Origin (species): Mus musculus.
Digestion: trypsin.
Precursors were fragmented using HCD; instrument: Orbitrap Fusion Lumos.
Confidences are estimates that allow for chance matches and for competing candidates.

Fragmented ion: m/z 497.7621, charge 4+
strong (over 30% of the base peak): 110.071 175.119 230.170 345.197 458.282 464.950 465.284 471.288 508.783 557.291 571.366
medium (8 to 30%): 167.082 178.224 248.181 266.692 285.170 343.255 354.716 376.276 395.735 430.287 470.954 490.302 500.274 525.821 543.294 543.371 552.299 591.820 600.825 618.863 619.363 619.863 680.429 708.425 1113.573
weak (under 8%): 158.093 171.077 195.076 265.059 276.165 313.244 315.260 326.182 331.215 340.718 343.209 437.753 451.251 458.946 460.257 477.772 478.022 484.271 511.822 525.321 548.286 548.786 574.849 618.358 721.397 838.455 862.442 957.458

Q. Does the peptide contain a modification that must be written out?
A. Yes, this peptide carries a TMT 6/10/11-plex tag on the N-terminus, phosphorylation on S6 and a TMT 6/10/11-plex tag on K11.

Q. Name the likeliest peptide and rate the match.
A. (+229.16)-DLLHPS(+79.97)PEEEK(+229.16)R, 0.99

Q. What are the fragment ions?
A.
110.071 → imm(H)
158.093 → y1-NH3
175.119 → y1
230.170 → cleaved tag
265.059 → int PS(+79.97)
266.692 → y2^2
331.215 → y3^2
345.197 → b1
354.716 → b4^2
395.735 → y4^2
430.287 → a2
437.753 → b6-H3PO4^2
451.251 → y5-H2O^2
458.282 → b2
460.257 → y5^2
500.274 → y6-NH3^2
508.783 → y6^2
543.294 → y7-H3PO4^2
543.371 → a3
571.366 → b3
591.820 → y8-H3PO4^2
680.429 → a4
708.425 → b4

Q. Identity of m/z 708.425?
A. m/z 708.425: b4, the first 4 residues (DLLH), charge 1+.

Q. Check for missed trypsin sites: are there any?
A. missed=1; after K11.